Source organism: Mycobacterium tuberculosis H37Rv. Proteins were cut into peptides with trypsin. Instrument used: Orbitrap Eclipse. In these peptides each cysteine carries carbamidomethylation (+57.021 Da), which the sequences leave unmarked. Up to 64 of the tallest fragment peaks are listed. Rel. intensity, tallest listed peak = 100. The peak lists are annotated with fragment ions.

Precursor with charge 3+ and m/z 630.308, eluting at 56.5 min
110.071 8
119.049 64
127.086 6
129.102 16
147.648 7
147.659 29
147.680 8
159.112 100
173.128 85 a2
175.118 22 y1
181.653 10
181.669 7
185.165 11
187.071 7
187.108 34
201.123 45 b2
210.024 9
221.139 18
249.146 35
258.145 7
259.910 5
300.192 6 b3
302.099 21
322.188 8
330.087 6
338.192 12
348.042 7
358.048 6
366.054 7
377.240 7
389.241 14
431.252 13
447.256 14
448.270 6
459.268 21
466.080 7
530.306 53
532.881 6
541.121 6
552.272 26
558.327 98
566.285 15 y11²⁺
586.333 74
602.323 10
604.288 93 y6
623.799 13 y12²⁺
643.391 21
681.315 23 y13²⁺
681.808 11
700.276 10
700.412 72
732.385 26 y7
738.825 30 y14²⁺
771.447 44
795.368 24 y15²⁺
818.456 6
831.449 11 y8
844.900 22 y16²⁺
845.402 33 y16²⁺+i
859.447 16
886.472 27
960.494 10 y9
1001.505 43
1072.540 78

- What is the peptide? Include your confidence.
  TVVLDDDGNEVKPGSGMR
Posterior probability: 0.99
Probably co-isolated: SVADDAGLAANVR, 2+, precursor 629.82. Ions: b2 187.108, b3 258.145, y4 459.268, y5 530.306, y6 643.391, y7 700.412, y8 771.447, y9 886.472, y10 1001.505, y11 1072.540